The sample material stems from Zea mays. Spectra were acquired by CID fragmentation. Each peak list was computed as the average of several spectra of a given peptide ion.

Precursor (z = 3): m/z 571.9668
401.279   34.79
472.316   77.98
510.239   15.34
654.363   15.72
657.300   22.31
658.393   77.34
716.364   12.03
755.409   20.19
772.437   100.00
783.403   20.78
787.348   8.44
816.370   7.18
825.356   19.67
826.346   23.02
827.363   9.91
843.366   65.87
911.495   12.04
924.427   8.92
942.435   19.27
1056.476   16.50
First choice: QHPFFEGVNWALIR
Est. probability: 0.99
Modifications: none; Monoisotopic mass: 1712.8787 Da; Explained intensity: 91%; Bond coverage: 7 of 13
Fragment assignments:
y(3)	401.28
y(4)	472.32
b(4)	510.24
b(5)	657.30
y(5)	658.39
y(12)-NH3²⁺	716.36
y(6)-NH3	755.41
y(6)	772.44
b(7)-H2O	825.36
b(7)-NH3	826.35
b(7)-NH3 M+1	827.36
b(7)	843.37
y(8)-NH3	911.50
b(8)-H2O	924.43
b(8)	942.44
b(9)	1056.48